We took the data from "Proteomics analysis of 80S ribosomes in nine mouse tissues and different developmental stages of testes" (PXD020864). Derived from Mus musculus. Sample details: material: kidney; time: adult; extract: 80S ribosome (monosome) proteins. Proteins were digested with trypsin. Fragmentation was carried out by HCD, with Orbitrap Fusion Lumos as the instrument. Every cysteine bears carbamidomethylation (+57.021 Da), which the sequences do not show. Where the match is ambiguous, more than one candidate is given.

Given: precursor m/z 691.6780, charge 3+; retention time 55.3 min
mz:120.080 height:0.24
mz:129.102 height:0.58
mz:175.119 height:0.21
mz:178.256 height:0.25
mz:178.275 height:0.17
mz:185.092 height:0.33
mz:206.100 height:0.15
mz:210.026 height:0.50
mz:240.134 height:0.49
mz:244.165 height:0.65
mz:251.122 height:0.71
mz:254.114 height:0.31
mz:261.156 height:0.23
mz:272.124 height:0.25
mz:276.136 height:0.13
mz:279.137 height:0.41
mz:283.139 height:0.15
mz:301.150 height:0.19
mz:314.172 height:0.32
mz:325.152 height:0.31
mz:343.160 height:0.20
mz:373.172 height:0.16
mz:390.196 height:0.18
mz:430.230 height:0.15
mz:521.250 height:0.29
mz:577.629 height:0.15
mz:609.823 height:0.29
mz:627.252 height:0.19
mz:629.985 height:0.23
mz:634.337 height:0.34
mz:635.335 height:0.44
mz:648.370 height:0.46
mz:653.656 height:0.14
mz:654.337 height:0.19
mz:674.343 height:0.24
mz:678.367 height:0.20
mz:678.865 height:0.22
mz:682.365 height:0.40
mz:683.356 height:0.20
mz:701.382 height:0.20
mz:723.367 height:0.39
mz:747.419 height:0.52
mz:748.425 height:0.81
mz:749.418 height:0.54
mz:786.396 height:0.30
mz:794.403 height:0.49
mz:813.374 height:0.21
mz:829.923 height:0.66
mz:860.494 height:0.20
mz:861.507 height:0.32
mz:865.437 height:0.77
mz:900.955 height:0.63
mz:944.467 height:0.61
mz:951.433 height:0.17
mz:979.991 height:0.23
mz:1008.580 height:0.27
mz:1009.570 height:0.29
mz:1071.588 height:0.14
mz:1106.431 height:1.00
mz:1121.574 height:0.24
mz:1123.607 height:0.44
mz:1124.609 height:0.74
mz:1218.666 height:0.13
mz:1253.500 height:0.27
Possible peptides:
1) (+43.01)-AASAASSEHFEKLHEIFR (confidence 70%)
Ions assigned:
  865.44 y14++
  829.92 y13++
  900.96 y15++
  944.47 y16++
  786.40 y12++
  120.08 imm. F
  629.99 y16+++
  979.99 y17++
  678.87 y10++ isotope
  175.12 y1
  701.38 y5
  678.37 y10++
  683.36 y5-H2O
  301.15 ASAA internal
  1071.59 y8
  1218.67 y9